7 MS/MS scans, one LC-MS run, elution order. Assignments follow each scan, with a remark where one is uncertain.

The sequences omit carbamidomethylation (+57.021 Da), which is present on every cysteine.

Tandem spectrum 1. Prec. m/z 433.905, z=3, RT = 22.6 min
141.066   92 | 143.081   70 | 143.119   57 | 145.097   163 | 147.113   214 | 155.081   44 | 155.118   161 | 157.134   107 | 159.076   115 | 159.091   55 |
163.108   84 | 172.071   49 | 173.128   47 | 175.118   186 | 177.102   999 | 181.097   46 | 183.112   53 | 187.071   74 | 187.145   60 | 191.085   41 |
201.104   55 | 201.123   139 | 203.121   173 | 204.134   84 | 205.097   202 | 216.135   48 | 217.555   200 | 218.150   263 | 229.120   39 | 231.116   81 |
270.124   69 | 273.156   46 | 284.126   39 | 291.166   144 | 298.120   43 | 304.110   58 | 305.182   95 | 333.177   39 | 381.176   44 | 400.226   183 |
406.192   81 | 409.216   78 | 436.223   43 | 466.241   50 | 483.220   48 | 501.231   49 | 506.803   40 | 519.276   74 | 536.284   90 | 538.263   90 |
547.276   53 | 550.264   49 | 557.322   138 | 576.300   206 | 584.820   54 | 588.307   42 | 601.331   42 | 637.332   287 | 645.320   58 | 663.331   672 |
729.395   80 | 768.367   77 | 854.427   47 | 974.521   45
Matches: {"GETLRTELPQR": 0.90}
Cleavages seen: 4 of 10 | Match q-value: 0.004 | Protein: procollagen-lysine 5-dioxygenase (PLOD3, F1MET0) | Measured neutral mass: 1298.693 Da | Order taken from the database: G1-E2, L4-L8, P9-Q10
Ion assignments:
141.066   92 = ? | 143.081   70 = ? | 143.119   57 = ? | 145.097   163 = ? | 147.113   214 = ? | 155.081   44 = ? | 155.118   161 = ? | 157.134   107 = ? | 159.076   115 = a2+ | 159.091   55 = ? |
163.108   84 = ? | 172.071   49 = ? | 173.128   47 = ? | 175.118   186 = y1+ | 177.102   999 = ? | 181.097   46 = ? | 183.112   53 = ? | 187.071   74 = b2+ | 187.145   60 = ? | 191.085   41 = ? |
201.104   55 = ? | 201.123   139 = ? | 203.121   173 = ? | 204.134   84 = ? | 205.097   202 = ? | 216.135   48 = ? | 217.555   200 = ? | 218.150   263 = ? | 229.120   39 = ? | 231.116   81 = ? |
270.124   69 = ? | 273.156   46 = ? | 284.126   39 = ? | 291.166   144 = ? | 298.120   43 = ? | 304.110   58 = ? | 305.182   95 = ? | 333.177   39 = ? | 381.176   44 = ? | 400.226   183 = y3+ |
406.192   81 = ? | 409.216   78 = ? | 436.223   43 = ? | 466.241   50 = ? | 483.220   48 = ? | 501.231   49 = ? | 506.803   40 = y8++ | 519.276   74 = ? | 536.284   90 = ? | 538.263   90 = ? |
547.276   53 = ? | 550.264   49 = ? | 557.322   138 = y9++ | 576.300   206 = ? | 584.820   54 = ? | 588.307   42 = ? | 601.331   42 = ? | 637.332   287 = ? | 645.320   58 = ? | 663.331   672 = ? |
729.395   80 = ? | 768.367   77 = ? | 854.427   47 = ? | 974.521   45 = ?

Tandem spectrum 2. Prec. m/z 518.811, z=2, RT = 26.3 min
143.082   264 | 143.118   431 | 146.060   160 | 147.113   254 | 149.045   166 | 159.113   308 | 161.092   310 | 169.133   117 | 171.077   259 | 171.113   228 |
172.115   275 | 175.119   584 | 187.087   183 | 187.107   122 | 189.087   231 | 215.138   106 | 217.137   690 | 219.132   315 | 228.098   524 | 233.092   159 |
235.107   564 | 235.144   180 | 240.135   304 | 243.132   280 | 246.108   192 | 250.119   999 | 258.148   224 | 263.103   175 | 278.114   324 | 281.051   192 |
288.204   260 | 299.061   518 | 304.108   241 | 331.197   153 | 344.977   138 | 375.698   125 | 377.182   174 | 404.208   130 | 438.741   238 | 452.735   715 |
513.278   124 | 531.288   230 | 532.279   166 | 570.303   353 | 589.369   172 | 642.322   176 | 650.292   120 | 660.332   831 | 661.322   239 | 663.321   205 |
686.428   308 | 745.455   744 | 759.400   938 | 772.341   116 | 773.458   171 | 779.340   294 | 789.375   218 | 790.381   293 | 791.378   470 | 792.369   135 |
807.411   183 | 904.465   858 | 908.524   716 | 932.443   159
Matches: {"KYGVTTLVR": 0.65, "KYGVTTIVR": 0.25}
Measured neutral mass: 1035.607 Da
Ion assignments for the first candidate:
143.082   264 = ? | 143.118   431 = ? | 146.060   160 = ? | 147.113   254 = ? | 149.045   166 = ? | 159.113   308 = ? | 161.092   310 = ? | 169.133   117 = ? | 171.077   259 = ? | 171.113   228 = ? |
172.115   275 = ? | 175.119   584 = y1+ | 187.087   183 = ? | 187.107   122 = ? | 189.087   231 = ? | 215.138   106 = ? | 217.137   690 = ? | 219.132   315 = ? | 228.098   524 = ? | 233.092   159 = ? |
235.107   564 = ? | 235.144   180 = ? | 240.135   304 = ? | 243.132   280 = ? | 246.108   192 = ? | 250.119   999 = ? | 258.148   224 = ? | 263.103   175 = ? | 278.114   324 = ? | 281.051   192 = ? |
288.204   260 = ? | 299.061   518 = ? | 304.108   241 = ? | 331.197   153 = ? | 344.977   138 = ? | 375.698   125 = ? | 377.182   174 = ? | 404.208   130 = ? | 438.741   238 = ? | 452.735   715 = ? |
513.278   124 = ? | 531.288   230 = b5-H2O+ | 532.279   166 = b5-NH3+ | 570.303   353 = ? | 589.369   172 = y5+ | 642.322   176 = ? | 650.292   120 = ? | 660.332   831 = ? | 661.322   239 = ? | 663.321   205 = ? |
686.428   308 = ? | 745.455   744 = y7+ | 759.400   938 = ? | 772.341   116 = ? | 773.458   171 = ? | 779.340   294 = ? | 789.375   218 = ? | 790.381   293 = ? | 791.378   470 = ? | 792.369   135 = ? |
807.411   183 = ? | 904.465   858 = ? | 908.524   716 = y8+ | 932.443   159 = ?

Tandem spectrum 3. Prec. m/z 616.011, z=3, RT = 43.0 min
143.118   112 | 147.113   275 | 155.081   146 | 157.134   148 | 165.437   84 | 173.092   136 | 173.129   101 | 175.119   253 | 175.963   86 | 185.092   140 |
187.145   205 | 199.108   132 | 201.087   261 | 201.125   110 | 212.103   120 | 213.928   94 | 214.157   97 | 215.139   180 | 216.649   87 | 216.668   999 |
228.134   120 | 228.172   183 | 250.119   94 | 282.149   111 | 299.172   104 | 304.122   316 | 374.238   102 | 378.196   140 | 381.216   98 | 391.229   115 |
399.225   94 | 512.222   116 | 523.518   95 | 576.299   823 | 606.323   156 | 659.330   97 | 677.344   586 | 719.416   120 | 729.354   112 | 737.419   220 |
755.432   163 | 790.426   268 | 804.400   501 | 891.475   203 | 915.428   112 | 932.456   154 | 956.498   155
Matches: {"VKLESPTVTTLTPTSSGK": 0.90}
Cleavages seen: 8 of 17 | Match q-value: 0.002 | Protein: Pyrroline-5-carboxylate reductase 2 (PYCR2, Q17QJ7) | Measured neutral mass: 1845.011 Da | Order taken from the database: V1-K2, L3-T7, V8-T9, P13-T14, S15-G17
Ion assignments:
143.118   112 = ? | 147.113   275 = y1+ | 155.081   146 = ? | 157.134   148 = ? | 165.437   84 = ? | 173.092   136 = ? | 173.129   101 = ? | 175.119   253 = ? | 175.963   86 = ? | 185.092   140 = ? |
187.145   205 = ? | 199.108   132 = ? | 201.087   261 = ? | 201.125   110 = ? | 212.103   120 = ? | 213.928   94 = ? | 214.157   97 = ? | 215.139   180 = ? | 216.649   87 = ? | 216.668   999 = ? |
228.134   120 = ? | 228.172   183 = b2+ | 250.119   94 = ? | 282.149   111 = ? | 299.172   104 = ? | 304.122   316 = ? | 374.238   102 = ? | 378.196   140 = y4+ | 381.216   98 = ? | 391.229   115 = ? |
399.225   94 = internal PTVT | 512.222   116 = ? | 523.518   95 = ? | 576.299   823 = y6+ | 606.323   156 = ? | 659.330   97 = y7-H2O+ | 677.344   586 = y7+ | 719.416   120 = ? | 729.354   112 = ? | 737.419   220 = b7-H2O+ |
755.432   163 = b7+ | 790.426   268 = y8+ | 804.400   501 = ? | 891.475   203 = y9+ | 915.428   112 = ? | 932.456   154 = ? | 956.498   155 = ?

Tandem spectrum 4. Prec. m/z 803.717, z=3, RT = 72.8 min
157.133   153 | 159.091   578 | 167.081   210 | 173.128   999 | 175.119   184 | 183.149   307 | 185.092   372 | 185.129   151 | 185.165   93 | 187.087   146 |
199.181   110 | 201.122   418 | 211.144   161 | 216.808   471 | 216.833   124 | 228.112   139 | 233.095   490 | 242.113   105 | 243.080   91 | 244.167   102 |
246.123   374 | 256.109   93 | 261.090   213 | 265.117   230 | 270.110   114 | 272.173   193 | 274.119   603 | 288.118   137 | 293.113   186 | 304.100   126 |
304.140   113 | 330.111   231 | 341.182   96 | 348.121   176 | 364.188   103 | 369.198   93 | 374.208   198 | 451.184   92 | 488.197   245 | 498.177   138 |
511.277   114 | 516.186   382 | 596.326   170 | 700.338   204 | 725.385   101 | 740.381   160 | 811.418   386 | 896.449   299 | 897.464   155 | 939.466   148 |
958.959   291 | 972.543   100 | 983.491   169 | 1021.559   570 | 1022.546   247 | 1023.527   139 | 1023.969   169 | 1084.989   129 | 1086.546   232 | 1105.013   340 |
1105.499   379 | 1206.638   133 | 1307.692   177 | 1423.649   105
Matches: {"SIYEGDESFRELSPVSFQYR": 0.90}
Cleavages seen: 7 of 19 | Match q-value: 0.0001 | Protein: RWD domain containing 4 (RWDD4, Q08DZ6) | Measured neutral mass: 2408.129 Da | Order taken from the database: S1-I2, G5-L12, P14-V15, S16-Y19
Ion assignments:
157.133   153 = ? | 159.091   578 = ? | 167.081   210 = ? | 173.128   999 = a2+ | 175.119   184 = y1+ | 183.149   307 = ? | 185.092   372 = ? | 185.129   151 = ? | 185.165   93 = ? | 187.087   146 = ? |
199.181   110 = ? | 201.122   418 = b2+ | 211.144   161 = ? | 216.808   471 = ? | 216.833   124 = ? | 228.112   139 = ? | 233.095   490 = ? | 242.113   105 = ? | 243.080   91 = ? | 244.167   102 = ? |
246.123   374 = ? | 256.109   93 = ? | 261.090   213 = ? | 265.117   230 = ? | 270.110   114 = ? | 272.173   193 = ? | 274.119   603 = ? | 288.118   137 = ? | 293.113   186 = ? | 304.100   126 = ? |
304.140   113 = ? | 330.111   231 = ? | 341.182   96 = ? | 348.121   176 = ? | 364.188   103 = b3+ | 369.198   93 = ? | 374.208   198 = ? | 451.184   92 = ? | 488.197   245 = ? | 498.177   138 = ? |
511.277   114 = ? | 516.186   382 = ? | 596.326   170 = ? | 700.338   204 = y5+ | 725.385   101 = ? | 740.381   160 = ? | 811.418   386 = ? | 896.449   299 = y7+ | 897.464   155 = ? | 939.466   148 = ? |
958.959   291 = y16++ | 972.543   100 = ? | 983.491   169 = y8+ | 1021.559   570 = ? | 1022.546   247 = ? | 1023.527   139 = ? | 1023.969   169 = ? | 1084.989   129 = ? | 1086.546   232 = ? | 1105.013   340 = y18++ |
1105.499   379 = ? | 1206.638   133 = ? | 1307.692   177 = ? | 1423.649   105 = ?

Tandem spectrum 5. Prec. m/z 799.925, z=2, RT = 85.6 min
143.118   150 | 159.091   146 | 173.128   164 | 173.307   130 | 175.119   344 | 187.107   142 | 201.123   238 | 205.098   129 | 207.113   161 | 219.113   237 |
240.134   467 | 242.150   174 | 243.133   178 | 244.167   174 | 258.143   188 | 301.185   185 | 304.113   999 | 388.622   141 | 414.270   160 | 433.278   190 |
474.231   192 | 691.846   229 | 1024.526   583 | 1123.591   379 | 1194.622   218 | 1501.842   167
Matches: {"GSIFAVFDSIESAKK": 0.90}
Cleavages seen: 5 of 14 | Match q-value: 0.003 | Protein: Lupus La protein homolog (SSB, P10881) | Measured neutral mass: 1597.835 Da | Order taken from the database: G1-I3, F7-E11, S12-K15
Ion assignments:
143.118   150 = ? | 159.091   146 = ? | 173.128   164 = ? | 173.307   130 = ? | 175.119   344 = ? | 187.107   142 = ? | 201.123   238 = ? | 205.098   129 = ? | 207.113   161 = ? | 219.113   237 = ? |
240.134   467 = b3-H2O+ | 242.150   174 = ? | 243.133   178 = ? | 244.167   174 = ? | 258.143   188 = b3+ | 301.185   185 = ? | 304.113   999 = ? | 388.622   141 = ? | 414.270   160 = ? | 433.278   190 = y4+ |
474.231   192 = ? | 691.846   229 = ? | 1024.526   583 = y9+ | 1123.591   379 = y10+ | 1194.622   218 = y11+ | 1501.842   167 = ?

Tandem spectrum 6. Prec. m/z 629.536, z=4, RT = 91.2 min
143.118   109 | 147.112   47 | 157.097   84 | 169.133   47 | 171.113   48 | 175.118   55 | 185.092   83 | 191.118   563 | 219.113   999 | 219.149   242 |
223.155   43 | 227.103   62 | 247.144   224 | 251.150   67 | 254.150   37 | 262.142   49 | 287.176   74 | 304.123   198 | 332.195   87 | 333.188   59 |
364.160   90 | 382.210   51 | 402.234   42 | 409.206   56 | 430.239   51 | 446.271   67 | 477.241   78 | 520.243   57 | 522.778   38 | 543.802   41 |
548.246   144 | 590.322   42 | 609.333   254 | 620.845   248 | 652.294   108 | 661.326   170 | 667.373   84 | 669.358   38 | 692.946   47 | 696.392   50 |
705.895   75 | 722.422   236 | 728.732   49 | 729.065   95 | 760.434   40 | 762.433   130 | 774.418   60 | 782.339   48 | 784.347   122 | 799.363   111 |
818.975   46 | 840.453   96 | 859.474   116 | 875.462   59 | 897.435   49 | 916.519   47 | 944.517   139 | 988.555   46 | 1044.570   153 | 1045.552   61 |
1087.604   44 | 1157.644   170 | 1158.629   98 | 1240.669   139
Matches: {"AVM(ox)VSHYIHDLSSEMFNEFDK": 0.45, "AVMVSHYIHDLSSEM(ox)FNEFDK": 0.40}
Measured neutral mass: 2514.115 Da
Ion assignments for the first candidate:
143.118   109 = a2+ | 147.112   47 = y1+ | 157.097   84 = ? | 169.133   47 = ? | 171.113   48 = b2+ | 175.118   55 = ? | 185.092   83 = ? | 191.118   563 = ? | 219.113   999 = ? | 219.149   242 = ? |
223.155   43 = ? | 227.103   62 = ? | 247.144   224 = ? | 251.150   67 = ? | 254.150   37 = b3-CH4SO+ | 262.142   49 = y2+ | 287.176   74 = ? | 304.123   198 = ? | 332.195   87 = ? | 333.188   59 = ? |
364.160   90 = ? | 382.210   51 = ? | 402.234   42 = ? | 409.206   56 = y3+ | 430.239   51 = ? | 446.271   67 = ? | 477.241   78 = ? | 520.243   57 = y4-H2O+ | 522.778   38 = ? | 543.802   41 = ? |
548.246   144 = ? | 590.322   42 = ? | 609.333   254 = ? | 620.845   248 = ? | 652.294   108 = y5+ | 661.326   170 = ? | 667.373   84 = ? | 669.358   38 = ? | 692.946   47 = ? | 696.392   50 = ? |
705.895   75 = ? | 722.422   236 = ? | 728.732   49 = ? | 729.065   95 = ? | 760.434   40 = ? | 762.433   130 = ? | 774.418   60 = ? | 782.339   48 = y19+++ | 784.347   122 = ? | 799.363   111 = y6+ |
818.975   46 = ? | 840.453   96 = ? | 859.474   116 = ? | 875.462   59 = ? | 897.435   49 = ? | 916.519   47 = ? | 944.517   139 = ? | 988.555   46 = ? | 1044.570   153 = ? | 1045.552   61 = ? |
1087.604   44 = ? | 1157.644   170 = ? | 1158.629   98 = ? | 1240.669   139 = ?
Probable co-eluting peptide: FALPSPEHILGLPVGQHIYLSAR/4 at m/z 629.60, with y1+ 175.12, b2+ 219.11, b3+ 332.20, y3+ 333.19, y4+ 446.27, y5+ 609.33, y6+ 722.42, y7+ 859.47

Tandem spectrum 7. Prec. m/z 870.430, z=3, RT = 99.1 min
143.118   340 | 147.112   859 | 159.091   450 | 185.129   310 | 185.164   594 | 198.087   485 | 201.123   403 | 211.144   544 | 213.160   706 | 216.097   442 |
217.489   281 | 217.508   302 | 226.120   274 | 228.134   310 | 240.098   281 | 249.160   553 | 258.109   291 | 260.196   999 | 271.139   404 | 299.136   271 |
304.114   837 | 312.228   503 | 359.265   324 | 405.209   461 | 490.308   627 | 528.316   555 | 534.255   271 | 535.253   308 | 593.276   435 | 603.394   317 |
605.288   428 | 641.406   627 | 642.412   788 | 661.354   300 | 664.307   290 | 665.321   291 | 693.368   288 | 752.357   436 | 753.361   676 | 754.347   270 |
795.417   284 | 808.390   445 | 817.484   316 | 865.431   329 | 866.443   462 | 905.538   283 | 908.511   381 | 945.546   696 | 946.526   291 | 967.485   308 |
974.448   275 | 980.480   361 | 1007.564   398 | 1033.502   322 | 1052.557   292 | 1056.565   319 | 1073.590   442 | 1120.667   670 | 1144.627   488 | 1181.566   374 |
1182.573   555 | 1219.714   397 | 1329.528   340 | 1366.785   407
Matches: {"GSAMQASPLMFTDQAQQDVIMVLK": 0.90}
Cleavages seen: 11 of 23 | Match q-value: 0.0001 | Protein: Lipopolysaccharide-responsive and beige-like anchor protein (LRBA, A0A3Q1NGY7) | Measured neutral mass: 2608.268 Da | Order taken from the database: G1-A3, M4-M10, F11-Q14, D18-V19
Ion assignments:
143.118   340 = ? | 147.112   859 = y1+ | 159.091   450 = ? | 185.129   310 = ? | 185.164   594 = ? | 198.087   485 = b3-H2O+ | 201.123   403 = ? | 211.144   544 = ? | 213.160   706 = ? | 216.097   442 = b3+ |
217.489   281 = ? | 217.508   302 = ? | 226.120   274 = ? | 228.134   310 = ? | 240.098   281 = ? | 249.160   553 = ? | 258.109   291 = ? | 260.196   999 = y2+ | 271.139   404 = ? | 299.136   271 = ? |
304.114   837 = ? | 312.228   503 = ? | 359.265   324 = y3+ | 405.209   461 = ? | 490.308   627 = y4+ | 528.316   555 = ? | 534.255   271 = ? | 535.253   308 = ? | 593.276   435 = ? | 603.394   317 = y5+ |
605.288   428 = ? | 641.406   627 = ? | 642.412   788 = ? | 661.354   300 = ? | 664.307   290 = ? | 665.321   291 = ? | 693.368   288 = ? | 752.357   436 = ? | 753.361   676 = ? | 754.347   270 = ? |
795.417   284 = ? | 808.390   445 = ? | 817.484   316 = y7+ | 865.431   329 = ? | 866.443   462 = ? | 905.538   283 = ? | 908.511   381 = ? | 945.546   696 = y8+ | 946.526   291 = ? | 967.485   308 = ? |
974.448   275 = b10+ | 980.480   361 = y17-NH3++ | 1007.564   398 = ? | 1033.502   322 = ? | 1052.557   292 = ? | 1056.565   319 = y9-NH3+ | 1073.590   442 = y9+ | 1120.667   670 = ? | 1144.627   488 = y10+ | 1181.566   374 = ? |
1182.573   555 = ? | 1219.714   397 = ? | 1329.528   340 = ? | 1366.785   407 = ?
Probable co-eluting peptide: IPIGFIPLGQTSSLSQTLFAESGNK/3 at m/z 869.13, with b2+ 211.14, y4+ 405.21, b5+ 528.32, y5+ 534.26, y6+ 605.29, b6+ 641.41, y7+ 752.36

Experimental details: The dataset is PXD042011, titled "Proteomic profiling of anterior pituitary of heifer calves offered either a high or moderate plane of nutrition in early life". The sample is from Bos taurus. The study asks how an enhanced plane of nutrition in early life affects the anterior pituitary proteome of heifer calves. Calves were fed a high or moderate plane of nutrition from 3 to 21 weeks of age. Anterior pituitary tissue was then harvested for label-free proteomics. Proteolysis: trypsin. Measured on Q Exactive HF (HCD).